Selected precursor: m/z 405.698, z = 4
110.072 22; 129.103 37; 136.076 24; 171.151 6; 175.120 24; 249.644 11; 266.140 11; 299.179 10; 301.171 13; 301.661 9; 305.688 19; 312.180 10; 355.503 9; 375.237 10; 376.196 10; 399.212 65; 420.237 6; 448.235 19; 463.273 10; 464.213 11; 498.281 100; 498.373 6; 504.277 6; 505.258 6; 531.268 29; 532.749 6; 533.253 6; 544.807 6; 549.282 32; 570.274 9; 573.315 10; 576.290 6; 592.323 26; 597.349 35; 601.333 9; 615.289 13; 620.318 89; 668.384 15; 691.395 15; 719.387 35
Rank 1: TKYYHEEVGHNSR, probability 90%
Formula: C70H102N22O23
Intensity explained: 14%
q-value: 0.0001
Organism: Acididesulfobacillus acetoxydans
Precursor neutral mass: 1618.763 Da
Peak labels: y1 = 175.120, y3 = 376.196, y5 = 570.274, y9^2 = 532.749, y9^3 = 355.503, immonium H = 110.072, immonium Y = 136.076, y9^2 M+1 = 533.253
Likely co-fragmented peptide: RAGYTAVVSHR/3 at m/z 406.23, with y2 = 312.180, y3 = 399.212, b4 = 448.235, y4 = 498.281, b5 = 549.282, y5 = 597.349, b6 = 620.318, y6 = 668.384, b7 = 719.387

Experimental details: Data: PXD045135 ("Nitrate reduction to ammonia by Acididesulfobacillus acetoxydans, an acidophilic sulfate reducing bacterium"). Organism(s): Acididesulfobacillus acetoxydans. Acididesulfobacillus acetoxydans, an acidophilic sulfate reducer, was grown with nitrate or sulfate as electron acceptor to find enzymes of dissimilatory nitrate reduction to ammonium. Comparative proteomics of four biological replicates per condition was performed. Sample conditions: strain: DSM 29876; material: cells; medium: anoxic basal medium with glycerol and yeast extract; time: mid-exponential phase; treatment: nitrate as electron acceptor (20 mM nitrate). The proteins were cleaved with trypsin. How were the spectra acquired? On Orbitrap Exploris 480, using HCD.